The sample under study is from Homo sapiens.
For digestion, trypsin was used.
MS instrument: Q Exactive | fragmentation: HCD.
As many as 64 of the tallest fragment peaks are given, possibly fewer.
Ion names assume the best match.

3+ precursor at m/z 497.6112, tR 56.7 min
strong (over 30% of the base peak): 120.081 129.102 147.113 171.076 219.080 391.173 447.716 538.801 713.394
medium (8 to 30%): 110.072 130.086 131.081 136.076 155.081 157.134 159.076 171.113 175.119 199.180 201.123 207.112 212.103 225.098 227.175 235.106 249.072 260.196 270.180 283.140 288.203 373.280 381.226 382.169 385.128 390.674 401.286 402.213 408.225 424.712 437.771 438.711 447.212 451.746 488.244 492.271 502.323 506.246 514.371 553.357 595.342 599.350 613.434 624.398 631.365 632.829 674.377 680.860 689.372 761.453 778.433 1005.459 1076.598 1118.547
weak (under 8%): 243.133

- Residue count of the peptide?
  The peptide has 12 residues.

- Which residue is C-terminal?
  Lysine, i.e. K.

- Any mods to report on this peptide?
  Modifications to report: none.

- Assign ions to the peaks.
  120.08: immonium F, 129.10: y(1)-H2O, 130.09: y(1)-NH3, 147.11: y(1), 199.18: a(2), 227.18: b(2), 260.20: y(2), 373.28: y(3), 502.32: y(4), 599.35: b(5), 631.37: y(5), 632.83: y(10) 2+, 680.86: y(11)-NH3 2+, 689.37: y(11) 2+, 713.39: b(6), 778.43: y(6), 1118.55: b(9)

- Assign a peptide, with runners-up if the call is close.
  IIRSENFEELLK 0.99

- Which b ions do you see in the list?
  b2, b5, b6 and b9.

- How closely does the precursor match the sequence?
  The calculated m/z is 497.6120, so the error is -1.5 ppm.